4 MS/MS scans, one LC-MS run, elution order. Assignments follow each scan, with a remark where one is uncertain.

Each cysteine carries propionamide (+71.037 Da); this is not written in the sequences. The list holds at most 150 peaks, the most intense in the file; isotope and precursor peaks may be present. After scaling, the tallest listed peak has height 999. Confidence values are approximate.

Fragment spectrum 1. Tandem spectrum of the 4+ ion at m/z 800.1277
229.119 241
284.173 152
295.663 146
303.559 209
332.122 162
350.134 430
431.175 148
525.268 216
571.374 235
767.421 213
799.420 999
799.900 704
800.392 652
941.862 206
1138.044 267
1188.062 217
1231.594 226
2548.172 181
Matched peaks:
- y4, 525.268
- y19 2+, 1138.044
- b3 +FSD, 350.134
- b3-H2O, 332.122
- int. SDLD, 431.175
Match: FSDLDSASVDSDM[Oxidation]YDLPKKEDALLYQSK via the M+1 peak
Est. probability: 60%
Could also be: none of these (40%)

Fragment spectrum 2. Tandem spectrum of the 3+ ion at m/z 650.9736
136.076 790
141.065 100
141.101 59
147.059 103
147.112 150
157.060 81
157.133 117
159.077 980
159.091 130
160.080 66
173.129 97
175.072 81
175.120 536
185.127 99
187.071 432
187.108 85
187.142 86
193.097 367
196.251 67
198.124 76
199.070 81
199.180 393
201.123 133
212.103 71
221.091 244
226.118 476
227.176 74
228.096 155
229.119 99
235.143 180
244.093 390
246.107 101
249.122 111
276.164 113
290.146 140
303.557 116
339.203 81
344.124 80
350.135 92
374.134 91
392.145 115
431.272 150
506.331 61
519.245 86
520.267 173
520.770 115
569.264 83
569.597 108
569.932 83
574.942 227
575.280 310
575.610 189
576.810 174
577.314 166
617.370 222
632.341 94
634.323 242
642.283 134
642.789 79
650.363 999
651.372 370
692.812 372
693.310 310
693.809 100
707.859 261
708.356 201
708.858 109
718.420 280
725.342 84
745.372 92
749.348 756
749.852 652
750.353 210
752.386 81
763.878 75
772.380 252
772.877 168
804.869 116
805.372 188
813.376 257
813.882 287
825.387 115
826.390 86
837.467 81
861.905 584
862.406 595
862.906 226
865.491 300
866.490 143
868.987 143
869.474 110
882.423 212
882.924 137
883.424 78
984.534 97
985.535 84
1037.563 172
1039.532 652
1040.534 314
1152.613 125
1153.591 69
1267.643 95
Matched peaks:
- y1 +R, 175.120
- y3 +QK, 431.272
- y5 +SV, 617.370
- y6 +T, 718.420
- y7 +F, 865.491
- y8 +C, 1039.532
- y8 2+, 520.267
- y9 +I, 1152.613
- y9 2+, 576.810
- y10 +D, 1267.643
- y10 2+, 634.323
- y11 2+ +F, 707.859
- y12 2+ +E, 772.380
- y14 2+ +GY, 882.423
- b2 +DA, 187.071
- b3 +G, 244.093
- y12-NH3 2+, 763.878
- a2, 159.077
- int. SV, 187.108
- int. GY-CO, 193.097
- int. DI-CO, 201.123
- int. GY, 221.091
- int. DI, 229.119
- int. FT, 249.122
- int. GYE, 350.135
- int. EFD-H2O, 374.134
- int. EFD, 392.145
- Y immonium, 136.076
- a2 13C, 160.080
- y8 2+ 13C, 520.770
- y9 2+ 13C, 577.314
- y11 2+ 13C, 708.356
- y11 2+ 13C2, 708.858
- y12 2+ 13C, 772.877
- y7 13C, 866.490
- y14 2+ 13C, 882.924
- y14 2+ 13C2, 883.424
- y8 13C, 1040.534
Match: DAGYEFDICFTSVQKR via the M+1 peak
Est. probability: 99%
Theoretical neutral mass: 1948.8989 Da
Matched intensity: 43%
Bond coverage: 12 of 15
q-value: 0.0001

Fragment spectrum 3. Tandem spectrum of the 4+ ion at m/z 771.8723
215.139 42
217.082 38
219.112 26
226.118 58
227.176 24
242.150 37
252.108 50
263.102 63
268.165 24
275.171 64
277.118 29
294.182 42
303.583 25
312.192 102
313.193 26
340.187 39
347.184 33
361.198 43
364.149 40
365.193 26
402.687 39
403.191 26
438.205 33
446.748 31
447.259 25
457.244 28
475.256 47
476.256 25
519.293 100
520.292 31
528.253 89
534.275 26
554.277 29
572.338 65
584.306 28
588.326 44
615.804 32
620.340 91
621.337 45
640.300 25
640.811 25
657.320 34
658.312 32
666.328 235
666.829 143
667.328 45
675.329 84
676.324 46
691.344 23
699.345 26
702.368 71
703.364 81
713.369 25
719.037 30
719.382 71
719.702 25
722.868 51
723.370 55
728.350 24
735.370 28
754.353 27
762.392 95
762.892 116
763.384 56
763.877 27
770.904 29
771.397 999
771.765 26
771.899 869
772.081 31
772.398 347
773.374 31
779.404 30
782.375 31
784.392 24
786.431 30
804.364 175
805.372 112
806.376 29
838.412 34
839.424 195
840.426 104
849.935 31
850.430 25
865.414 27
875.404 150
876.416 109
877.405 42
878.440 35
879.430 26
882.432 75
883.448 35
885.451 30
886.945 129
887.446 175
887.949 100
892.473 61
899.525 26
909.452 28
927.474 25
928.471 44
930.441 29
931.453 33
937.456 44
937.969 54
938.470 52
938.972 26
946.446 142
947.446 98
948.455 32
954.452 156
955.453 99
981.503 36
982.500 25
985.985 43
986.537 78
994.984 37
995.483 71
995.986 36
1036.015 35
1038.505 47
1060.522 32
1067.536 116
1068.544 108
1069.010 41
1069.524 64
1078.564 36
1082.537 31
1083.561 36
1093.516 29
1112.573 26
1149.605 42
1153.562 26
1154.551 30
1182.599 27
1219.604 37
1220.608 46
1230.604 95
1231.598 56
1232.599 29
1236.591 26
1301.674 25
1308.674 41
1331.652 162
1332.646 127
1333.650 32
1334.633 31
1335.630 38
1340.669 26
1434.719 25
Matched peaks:
- y3 +AGK, 275.171
- y5 +PF, 519.293
- y6 +T, 620.340
- y7 +D, 735.370
- y8 +F, 882.432
- y9 +V, 981.503
- y10 +T, 1082.537
- y11 +H, 1219.604
- y12 +D, 1334.633
- y15 2+ +LEV, 838.412
- y16 2+ +P, 886.945
- y17 2+ +T, 937.456
- y18 2+ +D, 994.984
- b2 +HN, 252.108
- b3 +L, 365.193
- b4 +Y, 528.253
- b5 +F, 675.329
- b6 +E, 804.364
- b6 2+, 402.687
- b7 +A, 875.404
- b7 2+, 438.205
- b8 +A, 946.446
- b9 +F, 1093.516
- y8-NH3, 865.414
- y16-NH3 2+, 878.440
- y17-H2O 2+, 928.471
- y18-H2O 2+, 985.985
- b3-H2O, 347.184
- b5-H2O, 657.320
- int. TPL-H2O, 294.182
- int. TPL, 312.192
- int. PLE, 340.187
- int. FDT, 364.149
- int. PLEVDH, 691.344
- int. TPL 13C, 313.193
- b6 2+ 13C, 403.191
- y5 13C, 520.292
- b6 13C, 805.372
- b6 13C2, 806.376
- y16 2+ 13C, 887.446
- y16 2+ 13C2, 887.949
- b8 13C, 947.446
- b8 13C2, 948.455
- y9 13C, 982.500
- y18 2+ 13C, 995.483
- y18 2+ 13C2, 995.986
- y11 13C, 1220.608
- y12 13C, 1335.630
Match: HNLYFEAAFDTPLEVDHTVFDTPFAGK via the M+3 peak
Est. probability: 99%
Theoretical neutral mass: 3080.4556 Da
Matched intensity: 28%
Bond coverage: 20 of 26
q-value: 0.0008

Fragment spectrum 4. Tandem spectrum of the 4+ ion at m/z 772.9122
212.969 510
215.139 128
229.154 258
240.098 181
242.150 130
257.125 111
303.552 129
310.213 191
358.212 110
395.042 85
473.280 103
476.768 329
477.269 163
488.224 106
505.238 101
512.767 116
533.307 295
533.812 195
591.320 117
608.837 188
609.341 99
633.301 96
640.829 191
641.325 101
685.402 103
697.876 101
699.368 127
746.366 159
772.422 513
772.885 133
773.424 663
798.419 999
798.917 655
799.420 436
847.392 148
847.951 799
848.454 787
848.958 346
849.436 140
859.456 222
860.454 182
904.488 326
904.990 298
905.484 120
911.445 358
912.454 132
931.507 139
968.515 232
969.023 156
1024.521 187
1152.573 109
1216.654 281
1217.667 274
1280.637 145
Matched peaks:
- y4, 473.280
- y6 +PE, 699.368
- y8 2+ +PR, 476.768
- y9 2+ +L, 533.307
- y14 2+, 798.419
- y15 2+ +V, 847.951
- y16 2+ +L, 904.488
- y17 2+ +Q, 968.515
- b10, 911.445
- b11 +L, 1024.521
- b12 +Q, 1152.573
- b13 +Q, 1280.637
- int. LQ, 242.150
- int. QQ, 257.125
- y8 2+ 13C, 477.269
- y9 2+ 13C, 533.812
- y14 2+ 13C, 798.917
- y14 2+ 13C2, 799.420
- y15 2+ 13C, 848.454
- y15 2+ 13C2, 848.958
- y16 2+ 13C, 904.990
- y16 2+ 13C2, 905.484
- b10 13C, 912.454
- y17 2+ 13C, 969.023
Match: VPADLGAETGLQQLVGALCDLPRPEGLQR via the M+1 peak
Est. probability: 90%
Theoretical neutral mass: 3086.6183 Da
Matched intensity: 57%
Bond coverage: 10 of 28
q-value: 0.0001

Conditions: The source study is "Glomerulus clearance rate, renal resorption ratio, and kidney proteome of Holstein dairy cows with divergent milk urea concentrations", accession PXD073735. Sample: Bos taurus. Conditions of this sample: strain: German Holstein; material: kidney cortex and medulla; medium: total mixed ration, 15% crude protein. Digestion protease: trypsin. The data come from Q Exactive HF.